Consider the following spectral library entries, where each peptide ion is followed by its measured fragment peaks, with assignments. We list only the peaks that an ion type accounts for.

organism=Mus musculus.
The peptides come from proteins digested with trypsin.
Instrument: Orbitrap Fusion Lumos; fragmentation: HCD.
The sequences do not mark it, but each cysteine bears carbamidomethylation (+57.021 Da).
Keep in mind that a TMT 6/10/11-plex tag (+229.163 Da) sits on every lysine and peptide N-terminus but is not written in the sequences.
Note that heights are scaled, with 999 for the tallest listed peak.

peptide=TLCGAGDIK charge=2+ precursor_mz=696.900
230.170	999	cleaved tag
303.223	108	a1
331.218	180	b1
376.276	457	y1
444.301	123	b2
489.360	490	y2
576.337	67	a3
604.332	98	b3
604.386	62	y3
661.353	112	b4
661.408	88	y4
704.396	90	a5
732.392	79	b5
789.465	194	y6
904.439	603	b7
949.494	127	y7
1017.524	141	b8
1062.578	150	y8
Est. probability: 99%